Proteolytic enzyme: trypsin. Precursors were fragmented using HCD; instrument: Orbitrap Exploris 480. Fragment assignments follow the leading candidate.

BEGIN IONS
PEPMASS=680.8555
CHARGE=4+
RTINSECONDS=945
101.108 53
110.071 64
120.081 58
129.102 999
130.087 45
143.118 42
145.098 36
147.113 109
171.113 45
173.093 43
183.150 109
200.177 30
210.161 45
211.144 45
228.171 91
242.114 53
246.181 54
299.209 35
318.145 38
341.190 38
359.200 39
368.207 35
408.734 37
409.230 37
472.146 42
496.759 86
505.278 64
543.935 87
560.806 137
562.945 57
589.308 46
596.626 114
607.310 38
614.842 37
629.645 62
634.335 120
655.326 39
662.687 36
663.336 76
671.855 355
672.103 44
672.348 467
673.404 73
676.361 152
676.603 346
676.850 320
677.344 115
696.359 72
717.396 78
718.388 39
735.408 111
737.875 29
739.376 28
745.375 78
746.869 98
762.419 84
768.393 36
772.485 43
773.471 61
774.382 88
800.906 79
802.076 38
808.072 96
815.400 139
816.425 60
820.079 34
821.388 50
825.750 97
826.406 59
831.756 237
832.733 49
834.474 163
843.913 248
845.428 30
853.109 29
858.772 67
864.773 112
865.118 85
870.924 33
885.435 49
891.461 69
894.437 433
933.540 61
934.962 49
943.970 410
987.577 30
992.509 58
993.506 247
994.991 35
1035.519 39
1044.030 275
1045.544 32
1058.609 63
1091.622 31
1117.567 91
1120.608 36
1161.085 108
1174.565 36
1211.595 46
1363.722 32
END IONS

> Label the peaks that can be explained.
| m/z | ion |
|---|---|
| 101.108 | a1 |
| 110.071 | imm H |
| 120.081 | imm F |
| 129.102 | y1-H2O |
| 130.087 | y1-NH3 |
| 143.118 | VA-CO internal |
| 145.098 | AT-CO internal |
| 147.113 | y1 |
| 171.113 | VA internal |
| 173.093 | AT internal |
| 200.177 | a2 |
| 210.161 | b2-H2O |
| 211.144 | b2-NH3 |
| 228.171 | b2 |
| 246.181 | y2 |
| 299.209 | b3 |
| 359.200 | b7-H2O^2 |
| 368.207 | b7^2 |
| 408.734 | b8-H2O^2 |
| 409.230 | b8-NH3^2 |
| 496.759 | y8^2 |
| 505.278 | y4 |
| 543.935 | y14^3 |
| 560.806 | y9^2 |
| 562.945 | y15^3 |
| 596.626 | y16^3 |
| 614.842 | b12^2 |
| 629.645 | y17^3 |
| 634.335 | y5 |
| 676.361 | p-H2O^4 |
| 676.603 | p-NH3^4 |
| 676.850 | p-NH3^4 iso1 |
| 696.359 | b20^3 |
| 717.396 | b7-H2O |
| 718.388 | b7-NH3 |
| 735.408 | b7 |
| 737.875 | y13-H2O^2 |
| 739.376 | b21^3 |
| 745.375 | y20^3 |
| 746.869 | y13^2 |
| 762.419 | y6 |
| 774.382 | y21^3 |
| 800.906 | b16^2 |
| 808.072 | y22^3 |
| 815.400 | y14^2 |
| 825.750 | b23^3 |
| 831.756 | y23^3 |
| 834.474 | b8 |
| 843.913 | y15^2 |
| 858.772 | b24^3 |
| 864.773 | y24^3 |
| 885.435 | y16-H2O^2 |
| 891.461 | y7 |
| 894.437 | y16^2 |
| 933.540 | b9 |
| 934.962 | y17-H2O^2 |
| 943.970 | y17^2 |
| 992.509 | y8 |
| 993.506 | y18^2 |
| 1035.519 | b20-NH3^2 |
| 1044.030 | b20^2 |
| 1091.622 | b11 |
| 1117.567 | y20^2 |
| 1120.608 | y9 |
| 1161.085 | y21^2 |
| 1211.595 | y22^2 |

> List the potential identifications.
KVATSFTVVTGHEAGDKTEKEMQVK
Certainty: near certain, 99%
Alternative assignments: nothing close

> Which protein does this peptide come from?
uroporphyrinogen-III C-methyltransferase (cobA, Q6LYM4, Methanococcus maripaludis), residues 133 to 157.

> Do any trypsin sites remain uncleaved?
3, located after K1, K17 and K20.

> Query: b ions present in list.
b2, b3, b7, b8, b9, b11, b12, b16, b20, b21, b23 and b24.